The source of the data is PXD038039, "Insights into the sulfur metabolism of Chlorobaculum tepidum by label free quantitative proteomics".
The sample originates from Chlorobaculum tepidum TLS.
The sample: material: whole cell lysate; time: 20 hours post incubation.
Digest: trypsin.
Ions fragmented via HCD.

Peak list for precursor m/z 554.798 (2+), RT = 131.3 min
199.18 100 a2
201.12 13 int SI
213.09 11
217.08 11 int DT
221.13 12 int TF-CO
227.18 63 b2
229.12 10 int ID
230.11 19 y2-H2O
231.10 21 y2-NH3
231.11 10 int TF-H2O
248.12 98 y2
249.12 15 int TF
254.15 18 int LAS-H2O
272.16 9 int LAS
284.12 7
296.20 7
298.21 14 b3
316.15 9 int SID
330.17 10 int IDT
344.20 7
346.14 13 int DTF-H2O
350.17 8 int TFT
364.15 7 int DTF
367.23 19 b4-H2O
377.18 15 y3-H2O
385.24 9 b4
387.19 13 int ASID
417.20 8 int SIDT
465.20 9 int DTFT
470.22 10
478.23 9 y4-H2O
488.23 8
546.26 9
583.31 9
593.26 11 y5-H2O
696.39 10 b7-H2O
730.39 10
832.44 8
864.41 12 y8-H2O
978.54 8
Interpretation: LLASIDTFTQ
Conf.: good
Other possibilities: nothing close
PTMs: none
Formula: C50H81N11O17
Monoisotopic mass: 1107.5812 Da
Intensity explained: 86%
Protein: Probable GTP-binding protein EngB (engB, Q8KAK5)
Organism: Chlorobaculum tepidum
Residues the ladder does not order: I5-F8, T9-Q10